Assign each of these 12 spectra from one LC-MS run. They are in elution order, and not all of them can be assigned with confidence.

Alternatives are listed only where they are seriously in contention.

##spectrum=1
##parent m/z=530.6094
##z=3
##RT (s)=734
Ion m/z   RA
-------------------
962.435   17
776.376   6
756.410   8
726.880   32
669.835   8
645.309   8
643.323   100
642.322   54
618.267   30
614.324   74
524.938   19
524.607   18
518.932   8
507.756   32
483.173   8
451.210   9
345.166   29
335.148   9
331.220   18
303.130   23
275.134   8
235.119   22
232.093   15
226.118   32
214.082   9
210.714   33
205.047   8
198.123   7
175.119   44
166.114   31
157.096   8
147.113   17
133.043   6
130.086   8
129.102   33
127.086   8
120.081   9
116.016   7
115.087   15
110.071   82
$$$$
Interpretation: HPQPQGLEVTGDRR (good, 90%)
Elemental formula: C66H108N24O22
Source protein: Thrombospondin type-1 domain-containing protein 4 (THSD4, Q6ZMP0)
Stretches of unproven order: P4-G6, L7-D12
Assignments: Imm-H 110.07; y2^2+ 166.11; y1 175.12; internal-PQ-28 198.12; internal-PQ 226.12; b2 235.12; y2 331.22; b3-18 345.17; parent-18^3+ 524.61; parent-17^3+ 524.94; y11^2+ 614.32; b6 645.31; y12-17^2+ 669.84; y13^2+ 726.88

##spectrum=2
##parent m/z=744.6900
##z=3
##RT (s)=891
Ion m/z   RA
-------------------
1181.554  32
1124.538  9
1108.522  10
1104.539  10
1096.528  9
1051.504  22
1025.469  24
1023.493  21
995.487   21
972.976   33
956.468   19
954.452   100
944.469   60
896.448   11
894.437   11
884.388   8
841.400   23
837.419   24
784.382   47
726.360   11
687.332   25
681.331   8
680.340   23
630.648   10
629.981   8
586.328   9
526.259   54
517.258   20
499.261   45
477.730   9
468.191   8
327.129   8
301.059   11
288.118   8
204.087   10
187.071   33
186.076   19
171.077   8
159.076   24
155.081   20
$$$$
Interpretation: not identified

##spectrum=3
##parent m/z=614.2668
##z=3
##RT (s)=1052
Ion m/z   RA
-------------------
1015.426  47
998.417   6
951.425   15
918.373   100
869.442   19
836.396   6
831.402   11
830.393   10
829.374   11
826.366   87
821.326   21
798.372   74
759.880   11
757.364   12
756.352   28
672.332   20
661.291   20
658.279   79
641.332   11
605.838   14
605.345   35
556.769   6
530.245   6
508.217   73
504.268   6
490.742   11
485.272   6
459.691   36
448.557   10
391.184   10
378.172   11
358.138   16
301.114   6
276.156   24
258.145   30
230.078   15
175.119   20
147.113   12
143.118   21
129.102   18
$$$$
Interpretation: ERDEAGPAPPC[Carbamidomethyl]MMHSR (firm, 99%)
Elemental formula: C73H117N25O25S3
Source protein: Tubulointerstitial nephritis antigen-like (TINAGL1, Q9GZM7)
Stretches of unproven order: E1-G6, M13-S15
Assignments: y1 175.12; b7^2+ 378.17; y7^2+ 459.69; y8^2+ 508.22; y4 530.25; b6 658.28; y5 661.29; a8 798.37; y6 821.33; b8 826.37; y7 918.37; y8 1015.43

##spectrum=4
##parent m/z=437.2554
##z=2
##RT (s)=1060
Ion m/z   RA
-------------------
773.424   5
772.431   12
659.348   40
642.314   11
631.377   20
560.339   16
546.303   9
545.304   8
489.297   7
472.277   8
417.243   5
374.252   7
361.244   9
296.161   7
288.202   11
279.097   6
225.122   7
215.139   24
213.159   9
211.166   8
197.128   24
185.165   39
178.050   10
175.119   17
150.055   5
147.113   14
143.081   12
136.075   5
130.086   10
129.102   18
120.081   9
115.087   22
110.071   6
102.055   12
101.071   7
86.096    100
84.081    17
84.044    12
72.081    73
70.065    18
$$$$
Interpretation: ELAAQTIK (firm, 99%)
Elemental formula: C38H68N10O13
Source protein: Inter-alpha-trypsin inhibitor heavy chain H1 (ITIH1, P19827)
Stretches of unproven order: E1-L2, T6-I7
Assignments: Imm-E-18 84.04; Imm-K-17 84.08; Imm-L/I 86.10; Imm-Q 101.07; a1 102.06; y1-18 129.10; y1-17 130.09; y1 147.11; a2 215.14; b2-18 225.12; b3-18 296.16; y3 361.24; y4-17 472.28; y4 489.30; y5 560.34; y6 631.38
Looks chimeric with: VLNQELR [z=2] - y1 175.12; b2 213.16; y2 288.20; y3 417.24; y4 545.30; y5 659.35; y6 772.43

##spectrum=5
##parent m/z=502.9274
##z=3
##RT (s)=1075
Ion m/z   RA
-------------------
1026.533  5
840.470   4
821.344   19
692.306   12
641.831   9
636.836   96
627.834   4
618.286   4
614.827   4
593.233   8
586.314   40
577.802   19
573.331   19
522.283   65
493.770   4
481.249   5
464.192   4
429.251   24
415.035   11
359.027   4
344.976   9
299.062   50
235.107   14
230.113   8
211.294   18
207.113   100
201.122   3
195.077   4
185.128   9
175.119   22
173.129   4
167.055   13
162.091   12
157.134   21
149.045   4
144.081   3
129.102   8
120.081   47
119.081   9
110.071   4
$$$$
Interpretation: SFTQGEGARPLSTR (firm, 99%)
Elemental formula: C63H103N21O22
Source protein: Matrilin-2 (MATN2, O00339)
Stretches of unproven order: S1-F2, G7-R9, P10-T13
Assignments: Imm-F 120.08; internal-LS-28 173.13; y1 175.12; internal-LS 201.12; a2 207.11; internal-TQ 230.11; b2 235.11; y8^2+ 429.25; y9^2+ 493.77; y10^2+ 522.28; y5 573.33; y11-17^2+ 577.80; y11^2+ 586.31; y12-18^2+ 627.83; y12^2+ 636.84; y8-17 840.47; y10-17 1026.53
Looks chimeric with: ALEVEEC[Carbamidomethyl]R [z=2] - b2 185.13; y3 464.19; y4 593.23; y5 692.31; y6 821.34

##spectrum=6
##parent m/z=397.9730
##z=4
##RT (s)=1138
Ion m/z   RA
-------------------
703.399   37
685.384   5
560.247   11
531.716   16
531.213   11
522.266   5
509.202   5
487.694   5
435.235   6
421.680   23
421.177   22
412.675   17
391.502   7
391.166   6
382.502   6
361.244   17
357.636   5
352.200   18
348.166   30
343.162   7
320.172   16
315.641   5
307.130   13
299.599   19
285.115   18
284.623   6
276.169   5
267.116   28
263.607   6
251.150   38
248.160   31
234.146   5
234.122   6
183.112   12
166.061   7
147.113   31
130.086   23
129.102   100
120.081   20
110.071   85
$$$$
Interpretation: LHTTSAFKPSSAITK (good, 90%)
Elemental formula: C71H117N19O22
Source protein: Versican core protein (VCAN, P13611)
Stretches of unproven order: L1-H2, T4-K8, P9-A12
Assignments: Imm-H 110.07; Imm-F 120.08; y1-18 129.10; y1-17 130.09; y1 147.11; y2 248.16; b2 251.15; internal-FK 276.17; internal-PSSA 343.16; b3 352.20; y3 361.24; b4-18 435.24; b5-18 522.27; y7-18 685.38; y7 703.40

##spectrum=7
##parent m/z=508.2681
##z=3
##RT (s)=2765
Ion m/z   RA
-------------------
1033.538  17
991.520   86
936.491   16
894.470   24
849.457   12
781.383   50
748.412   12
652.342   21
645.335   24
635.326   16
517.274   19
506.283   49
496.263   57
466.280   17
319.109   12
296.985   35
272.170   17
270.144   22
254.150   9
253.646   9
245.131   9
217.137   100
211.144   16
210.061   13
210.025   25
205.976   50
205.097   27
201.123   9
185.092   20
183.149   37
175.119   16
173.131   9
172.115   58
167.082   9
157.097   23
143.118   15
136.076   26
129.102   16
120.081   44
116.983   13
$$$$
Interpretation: MISSLPIEADKYR (firm, 99%)
Elemental formula: C67H111N17O21S
Source protein: Collagen alpha-6(VI) chain (COL6A6, A6NMZ7)
Stretches of unproven order: M1-I2, S3-L5, A9-D10, K11-Y12
Assignments: Imm-Y 136.08; y1 175.12; a2 217.14; b2 245.13; y3 466.28; y8^2+ 496.26; y5 652.34; y6 781.38; y7 894.47; y8 991.52

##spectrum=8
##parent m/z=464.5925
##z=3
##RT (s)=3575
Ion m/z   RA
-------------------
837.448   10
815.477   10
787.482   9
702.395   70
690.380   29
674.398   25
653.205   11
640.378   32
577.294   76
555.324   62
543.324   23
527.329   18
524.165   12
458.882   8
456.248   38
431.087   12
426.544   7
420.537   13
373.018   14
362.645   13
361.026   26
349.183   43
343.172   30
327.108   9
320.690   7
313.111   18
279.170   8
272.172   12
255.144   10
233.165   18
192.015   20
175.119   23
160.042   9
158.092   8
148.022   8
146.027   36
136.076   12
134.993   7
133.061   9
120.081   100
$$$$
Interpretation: RADLVFIIDSSR (firm, 99%)
Elemental formula: C61H102N18O19
Source protein: Matrilin-2 (MATN2, O00339)
Stretches of unproven order: R1-D3, L4-V5, I8-D9
Assignments: Imm-F 120.08; y1-17 158.09; y1 175.12; b3 343.17; y3 349.18; a5 527.33; b5 555.32; y5 577.29; a6 674.40; y6 690.38; b6 702.40; a7 787.48; b7 815.48; y7 837.45

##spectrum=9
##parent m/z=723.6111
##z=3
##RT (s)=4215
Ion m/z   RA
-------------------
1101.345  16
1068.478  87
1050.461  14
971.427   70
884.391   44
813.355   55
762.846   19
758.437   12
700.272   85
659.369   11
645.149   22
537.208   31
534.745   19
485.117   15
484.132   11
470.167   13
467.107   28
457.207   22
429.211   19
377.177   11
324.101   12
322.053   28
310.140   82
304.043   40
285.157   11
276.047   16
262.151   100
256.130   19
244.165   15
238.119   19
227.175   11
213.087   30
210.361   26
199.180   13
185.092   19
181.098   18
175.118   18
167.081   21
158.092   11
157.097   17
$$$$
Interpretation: not identified

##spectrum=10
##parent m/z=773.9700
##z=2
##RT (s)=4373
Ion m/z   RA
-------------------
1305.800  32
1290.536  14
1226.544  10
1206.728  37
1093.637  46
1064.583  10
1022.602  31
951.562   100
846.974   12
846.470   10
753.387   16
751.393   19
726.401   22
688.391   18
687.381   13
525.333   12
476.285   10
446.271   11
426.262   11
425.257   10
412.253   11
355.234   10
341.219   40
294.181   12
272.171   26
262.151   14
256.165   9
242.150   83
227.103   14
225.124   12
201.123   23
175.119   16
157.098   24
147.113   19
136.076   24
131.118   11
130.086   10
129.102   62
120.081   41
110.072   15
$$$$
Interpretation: IQVIAAPPVILEQR (good, 90%)
Elemental formula: C71H123N19O19
Source protein: Immunoglobulin superfamily member 10 (IGSF10, Q6WRI0)
Stretches of unproven order: I1-Q2, P7-Q13
Assignments: y1 175.12; b2-17 225.12; b2 242.15; internal-IAA 256.17; internal-PPV 294.18; b3 341.22; internal-VIAA 355.23; internal-QVIA 412.25; y8^2+ 476.29; y8 951.56; y9 1022.60; y10 1093.64; y11 1206.73; y12 1305.80

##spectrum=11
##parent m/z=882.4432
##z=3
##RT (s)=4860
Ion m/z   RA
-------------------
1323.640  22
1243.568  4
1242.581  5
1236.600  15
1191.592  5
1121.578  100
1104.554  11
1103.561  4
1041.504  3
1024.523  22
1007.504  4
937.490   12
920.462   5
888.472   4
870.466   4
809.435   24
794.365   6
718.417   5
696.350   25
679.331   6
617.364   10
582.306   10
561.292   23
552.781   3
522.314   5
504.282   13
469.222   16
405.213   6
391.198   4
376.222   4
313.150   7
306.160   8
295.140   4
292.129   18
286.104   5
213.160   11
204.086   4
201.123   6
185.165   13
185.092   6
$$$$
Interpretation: LVYQITTSSESLSDPSQLNLYMR (firm, 99%)
Elemental formula: C115H185N29O40S
Source protein: MAM domain-containing protein 2 (MAMDC2, Q7Z304)
Stretches of unproven order: L1-V2, T7-L12, M22-R23
Assignments: internal-PS 185.09; a2 185.17; internal-SL 201.12; b2 213.16; internal-YQ 292.13; internal-PSQ-18 295.14; y2 306.16; internal-PSQ 313.15; b3 376.22; internal-VYQ 391.20; internal-YQI 405.21; y3 469.22; b4 504.28; y9-17^2+ 552.78; y9^2+ 561.29; y4 582.31; b5 617.36; y5 696.35; b6 718.42; y6 809.44; y7-17 920.46; y7 937.49; y8-17 1007.50; y8 1024.52; y9-18 1103.56; b10-18 1104.55; y9 1121.58; b11-18 1191.59; y10 1236.60; y11 1323.64

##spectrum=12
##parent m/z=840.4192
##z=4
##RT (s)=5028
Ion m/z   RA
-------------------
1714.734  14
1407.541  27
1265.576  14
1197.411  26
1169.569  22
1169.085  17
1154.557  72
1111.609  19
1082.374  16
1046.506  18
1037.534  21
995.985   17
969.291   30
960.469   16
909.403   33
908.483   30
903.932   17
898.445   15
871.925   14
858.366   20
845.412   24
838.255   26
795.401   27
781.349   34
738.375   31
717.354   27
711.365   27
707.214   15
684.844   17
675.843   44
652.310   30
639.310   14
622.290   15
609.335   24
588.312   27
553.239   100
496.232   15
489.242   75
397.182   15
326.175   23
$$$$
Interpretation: RPNGEKYDPDSILYLC[Carbamidomethyl]LGIQQYLFENGR (tentative, 60%)
Assignments: y5 622.29; y6-18 717.35; b7 845.41; y7 898.45; b8 960.47; b18^2+ 1046.51; y9 1154.56

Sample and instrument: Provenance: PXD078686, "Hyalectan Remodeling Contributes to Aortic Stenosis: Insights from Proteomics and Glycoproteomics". Biological source: Homo sapiens. Sample conditions: material: aortic valve leaflet; extract: 4 M guanidine hydrochloride extract (core matrisome), deglycosylated. enzyme=trypsin. Acquisition: HCD on Q Exactive HF.